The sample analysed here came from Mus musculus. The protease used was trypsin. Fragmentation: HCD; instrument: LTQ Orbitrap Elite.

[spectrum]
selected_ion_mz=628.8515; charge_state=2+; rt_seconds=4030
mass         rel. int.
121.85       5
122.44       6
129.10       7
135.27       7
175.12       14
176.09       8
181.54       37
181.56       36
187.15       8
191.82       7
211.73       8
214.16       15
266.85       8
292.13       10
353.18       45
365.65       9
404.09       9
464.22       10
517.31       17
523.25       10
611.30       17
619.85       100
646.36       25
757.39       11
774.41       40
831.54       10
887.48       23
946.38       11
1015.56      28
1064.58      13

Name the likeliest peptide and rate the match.
QLQIQETLQR
Assignment confidence: 99%
Competing matches: none in contention

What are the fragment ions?
175.12 [y1], 214.16 [a2], 353.18 [b3-NH3], 517.31 [y4], 619.85 [precursor-H2O++], 646.36 [y5], 757.39 [y6-NH3], 774.41 [y6], 887.48 [y7], 1015.56 [y8], 1064.58 [b9-H2O]

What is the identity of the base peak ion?
The ion at m/z 619.85 is precursor-H2O++, corresponding to the whole peptide after loss of water.

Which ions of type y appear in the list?
y1, y4, y5, y6, y7 and y8.

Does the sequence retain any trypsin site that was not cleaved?
It has none.